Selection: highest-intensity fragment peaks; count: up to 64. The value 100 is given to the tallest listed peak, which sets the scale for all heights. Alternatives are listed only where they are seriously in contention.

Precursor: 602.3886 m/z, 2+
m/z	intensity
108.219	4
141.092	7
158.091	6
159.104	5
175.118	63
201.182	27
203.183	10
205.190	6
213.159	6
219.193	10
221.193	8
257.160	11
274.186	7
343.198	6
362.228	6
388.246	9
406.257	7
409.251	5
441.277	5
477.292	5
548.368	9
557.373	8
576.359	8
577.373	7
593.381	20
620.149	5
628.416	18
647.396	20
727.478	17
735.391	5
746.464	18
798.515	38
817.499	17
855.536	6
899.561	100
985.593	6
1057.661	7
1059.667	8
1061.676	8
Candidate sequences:
  [iTRAQ8plex]-TAVAVALVR (firm, 99%)
Modifications: an iTRAQ 8-plex tag on the N-terminus; Chemical formula: C47[13C]7H98N15[15N]O14; Explained intensity: 52%; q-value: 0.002; Order not fixed by the main ion series: none
Annotated peaks:
158.091	y1-NH3
175.118	y1
213.159	int. LV
257.160	y2-NH3
274.186	y2
406.257	b1
441.277	y4-NH3
477.292	b2
548.368	a3
557.373	y5
576.359	b3
593.381	precursor-H2O(2+)
628.416	y6
647.396	b4
727.478	y7
746.464	b5
798.515	y8
817.499	b6

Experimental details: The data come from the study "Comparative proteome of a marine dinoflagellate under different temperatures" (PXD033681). Sample organism: Prorocentrum donghaiense. Sample details: material: cells; medium: K medium in filtered seawater (30 psu); itraq mix: 19, 22, 25 and 28 °C, two biological replicates each. Digestion of the proteins employed trypsin. Note that the data were acquired on Q Exactive with HCD fragmentation.